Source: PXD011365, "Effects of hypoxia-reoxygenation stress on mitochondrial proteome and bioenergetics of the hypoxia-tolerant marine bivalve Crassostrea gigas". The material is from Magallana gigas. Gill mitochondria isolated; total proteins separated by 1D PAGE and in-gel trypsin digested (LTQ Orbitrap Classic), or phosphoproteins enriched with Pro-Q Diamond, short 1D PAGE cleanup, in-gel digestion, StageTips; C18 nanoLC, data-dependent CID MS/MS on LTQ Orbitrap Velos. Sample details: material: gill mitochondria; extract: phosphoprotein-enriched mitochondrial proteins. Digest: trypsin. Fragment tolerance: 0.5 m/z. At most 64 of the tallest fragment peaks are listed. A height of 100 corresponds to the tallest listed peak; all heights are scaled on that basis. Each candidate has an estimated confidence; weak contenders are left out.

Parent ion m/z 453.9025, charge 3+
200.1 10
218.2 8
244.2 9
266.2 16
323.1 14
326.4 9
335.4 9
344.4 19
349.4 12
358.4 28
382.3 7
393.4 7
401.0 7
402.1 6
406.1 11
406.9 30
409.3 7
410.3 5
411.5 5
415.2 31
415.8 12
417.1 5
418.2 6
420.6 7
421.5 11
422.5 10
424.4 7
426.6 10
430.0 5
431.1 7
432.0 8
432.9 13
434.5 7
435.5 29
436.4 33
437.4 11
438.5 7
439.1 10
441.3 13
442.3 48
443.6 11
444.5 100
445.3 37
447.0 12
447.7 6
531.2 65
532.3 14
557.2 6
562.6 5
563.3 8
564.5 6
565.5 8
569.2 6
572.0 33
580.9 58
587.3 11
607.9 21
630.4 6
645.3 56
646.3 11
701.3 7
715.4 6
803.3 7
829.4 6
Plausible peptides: {"AKPIM[Oxidation]SANPSEAK": "confident, 99%"}
Mods: oxidation on M5 | Theoretical neutral mass: 1358.6864 Da | Share of listed intensity explained: 36% | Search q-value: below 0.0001 | Residues the ladder does not order: A1-K2, P3-M5, S6-A7, P9-E11, A12-K13
Fragment matches: {"y5": 531.2, "y11 2+": 580.9, "y6": 645.3, "b11 2+": 572.0, "b8 2+": 415.2, "b7 2+": 358.4, "y5 2+": 266.2, "y6 2+ or b6 2+": 323.1, "b7-H2O 2+": 349.4, "y6 isotope": 646.3, "b2": 200.1, "y2": 218.2, "y8": 803.3, "b7": 715.4, "b8": 829.4, "b5": 557.2}